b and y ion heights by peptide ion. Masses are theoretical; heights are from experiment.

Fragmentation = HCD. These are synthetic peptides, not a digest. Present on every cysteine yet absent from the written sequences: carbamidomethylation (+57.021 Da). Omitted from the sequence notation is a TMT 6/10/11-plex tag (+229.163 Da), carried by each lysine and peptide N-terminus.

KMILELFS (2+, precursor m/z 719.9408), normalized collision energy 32
[253.12 7.0] [y2]
[472.82 14.0] [b4^2]
[537.34 100.0] [b5^2]
[587.43 2.0] [b1]
[593.89 82.0] [b6^2]
[667.42 24.0] [b7^2]
[718.47 2.0] [b2]
[831.55 3.0] [b3]
[944.64 2.0] [b4]
[1073.68 6.0] [b5]
[1186.76 3.0] [b6]

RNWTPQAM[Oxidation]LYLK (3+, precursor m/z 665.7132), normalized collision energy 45
[193.64 10.0] [b1^2]
[250.66 17.0] [b2^2]
[343.70 6.0] [b3^2]
[376.28 100.0] [y1]
[386.27 14.0] [b1]
[394.22 17.0] [b4^2]
[442.75 10.0] [b5^2]
[489.36 76.0] [y2]
[500.31 11.0] [b2]
[506.78 85.0] [b6^2]
[542.30 37.0] [b7^2]
[615.82 4.0] [b8^2]
[652.42 46.0] [y3]
[686.39 7.0] [b3]
[765.51 19.0] [y4]
[787.44 13.0] [b4]
[884.49 5.0] [b5]
[1012.55 13.0] [b6]
[1083.59 8.0] [b7]

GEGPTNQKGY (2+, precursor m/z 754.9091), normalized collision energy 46
[287.19 49.0] [b1]
[416.23 100.0] [b2]
[473.26 73.0] [b3]
[570.31 11.0] [b4]
[596.36 43.0] [y3]
[671.36 25.0] [b5]
[724.42 15.0] [y4]
[785.40 63.0] [b6]
[838.46 15.0] [y5]
[913.46 34.0] [b7]
[939.51 6.0] [y6]
[1036.56 6.0] [y7]
[1093.58 12.0] [y8]

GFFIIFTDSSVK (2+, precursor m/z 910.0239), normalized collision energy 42
[287.19 42.0] [b1]
[376.28 51.0] [y1]
[434.26 67.0] [b2]
[475.34 16.0] [y2]
[562.38 11.0] [y3]
[581.33 100.0] [b3]
[649.41 36.0] [y4]
[694.41 64.0] [b4]
[764.44 7.0] [y5]
[807.50 24.0] [b5]
[865.48 10.0] [y6]
[954.57 6.0] [b6]
[1012.55 11.0] [y7]
[1055.61 1.0] [b7]
[1125.64 6.0] [y8]
[1170.64 5.0] [b8]
[1238.72 1.0] [y9]

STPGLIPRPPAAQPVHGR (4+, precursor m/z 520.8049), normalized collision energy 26
[185.10 3.3] [y3^2]
[232.14 3.3] [y2]
[283.16 39.4] [y5^2]
[369.20 19.7] [y3]
[418.25 3.3] [b2]
[428.24 3.3] [y12^3]
[468.27 6.6] [y4]
[515.28 3.3] [y10^2]
[526.33 3.3] [b8^2]
[565.32 100.0] [y5]
[572.32 19.7] [b4]
[641.86 49.2] [y12^2]
[658.90 18.0] [b11^2]
[685.41 50.8] [b5]
[693.38 1.6] [y6]
[694.42 77.1] [b12^2]
[698.40 4.9] [y13^2]
[758.45 54.1] [b13^2]
[798.49 6.6] [b6]
[856.51 3.3] [b15^2]

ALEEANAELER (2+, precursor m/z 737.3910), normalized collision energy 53
[175.12 100.0] [y1]
[301.21 95.0] [b1]
[304.16 9.0] [y2]
[414.29 43.0] [b2]
[417.25 13.0] [y3]
[543.33 46.0] [b3]
[546.29 2.0] [y4]
[617.33 2.0] [y5]
[672.38 46.0] [b4]
[743.41 20.0] [b5]
[802.41 2.0] [y7]
[857.46 11.0] [b6]
[928.49 1.0] [b7]
[931.45 1.0] [y8]

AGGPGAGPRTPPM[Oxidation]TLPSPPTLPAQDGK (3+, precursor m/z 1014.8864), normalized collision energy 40
[301.21 10.0] [b1]
[358.23 6.0] [b2]
[376.28 9.0] [y1]
[415.25 10.0] [b3]
[422.74 7.0] [y6^2]
[433.30 76.0] [y2]
[475.77 7.0] [b9^2]
[479.28 2.0] [y7^2]
[512.30 15.0] [b4]
[526.30 5.0] [b10^2]
[548.32 19.0] [y3]
[569.32 6.0] [b5]
[574.82 1.0] [b11^2]
[578.33 3.0] [y9^2]
[623.35 3.0] [b12^2]
[626.86 19.0] [y10^2]
[640.36 11.0] [b6]
[676.38 15.0] [y4]
[696.87 3.0] [b13^2]
[697.38 11.0] [b7]
[747.42 16.0] [y5]
[794.44 2.0] [b8]
[803.93 8.0] [b15^2]
[844.47 100.0] [y6]
[895.97 4.0] [b17^2]
[950.54 4.0] [b9]
[957.56 12.0] [y7]
[1051.58 4.0] [b10]
[1058.60 7.0] [y8]
[1155.66 15.0] [y9]
[1252.71 21.0] [y10]
[1339.74 3.0] [y11]
[1436.79 5.0] [y12]
[1549.88 1.0] [y13]

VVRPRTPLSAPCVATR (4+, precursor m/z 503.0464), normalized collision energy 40
[175.12 40.0] [y1]
[276.17 11.0] [y2]
[279.86 4.0] [b5^3]
[292.71 12.0] [b3^2]
[313.54 5.0] [b6^3]
[329.24 11.0] [b1]
[345.89 3.0] [b7^3]
[347.20 50.0] [y3]
[352.18 35.0] [y6^2]
[383.59 13.0] [b8^3]
[412.60 31.0] [b9^3]
[419.28 4.0] [b5^2]
[428.31 6.0] [b2]
[436.28 13.0] [b10^3]
[446.27 66.0] [y4]
[468.63 6.0] [b11^3]
[469.81 1.0] [b6^2]
[518.33 5.0] [b7^2]
[521.97 5.0] [b12^3]
[574.88 13.0] [b8^2]
[584.41 3.0] [b3]
[606.30 100.0] [y5]
[612.36 7.0] [b15^3]
[618.39 46.0] [b9^2]
[653.91 24.0] [b10^2]
[702.44 1.0] [b11^2]
[703.36 80.0] [y6]
[713.39 3.0] [y13^2]
[774.39 6.0] [y7]
[782.45 1.0] [b12^2]
[861.42 8.0] [y8]
[1071.56 2.0] [y10]